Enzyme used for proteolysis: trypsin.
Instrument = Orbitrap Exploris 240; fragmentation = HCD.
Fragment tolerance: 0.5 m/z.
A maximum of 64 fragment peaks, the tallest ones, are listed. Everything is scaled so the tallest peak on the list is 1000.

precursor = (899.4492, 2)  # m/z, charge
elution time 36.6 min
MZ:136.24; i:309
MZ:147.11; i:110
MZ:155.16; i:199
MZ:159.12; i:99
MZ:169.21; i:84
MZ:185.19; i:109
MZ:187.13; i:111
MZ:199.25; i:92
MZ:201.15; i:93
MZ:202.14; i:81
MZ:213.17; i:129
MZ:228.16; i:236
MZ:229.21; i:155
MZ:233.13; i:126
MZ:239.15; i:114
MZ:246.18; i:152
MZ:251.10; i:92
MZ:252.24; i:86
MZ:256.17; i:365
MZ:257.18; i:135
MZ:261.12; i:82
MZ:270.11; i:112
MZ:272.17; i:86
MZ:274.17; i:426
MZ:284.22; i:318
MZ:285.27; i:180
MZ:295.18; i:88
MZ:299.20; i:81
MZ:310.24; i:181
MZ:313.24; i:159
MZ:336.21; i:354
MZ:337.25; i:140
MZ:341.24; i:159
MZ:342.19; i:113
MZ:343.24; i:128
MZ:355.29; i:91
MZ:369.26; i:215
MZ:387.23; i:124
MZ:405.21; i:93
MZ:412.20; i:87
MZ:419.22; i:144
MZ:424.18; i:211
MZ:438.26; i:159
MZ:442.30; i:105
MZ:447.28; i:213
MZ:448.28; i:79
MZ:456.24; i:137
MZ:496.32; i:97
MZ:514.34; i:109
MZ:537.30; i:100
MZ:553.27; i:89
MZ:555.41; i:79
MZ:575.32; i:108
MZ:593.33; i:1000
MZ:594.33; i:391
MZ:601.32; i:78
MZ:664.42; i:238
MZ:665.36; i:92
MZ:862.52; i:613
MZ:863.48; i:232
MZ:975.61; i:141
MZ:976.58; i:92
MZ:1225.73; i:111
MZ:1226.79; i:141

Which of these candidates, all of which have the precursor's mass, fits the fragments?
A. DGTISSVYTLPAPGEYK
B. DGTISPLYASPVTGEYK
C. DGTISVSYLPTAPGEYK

Option C.

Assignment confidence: high
Matched peaks: 136.24 imm. Y, 147.11 y1, 155.16 b2-H2O, 246.18 a3, 256.17 b3-H2O, 274.17 b3, 310.24 y2, 369.26 b4-H2O, 387.23 b4, 456.24 b5-H2O, 496.32 y4, 555.41 b6-H2O, 575.32 y5-H2O, 593.33 y5, 594.33 y5 M+1, 664.42 y6, 665.36 y6 M+1, 862.52 y8, 863.48 y8 M+1, 975.61 y9, 976.58 y9 M+1, 1225.73 y11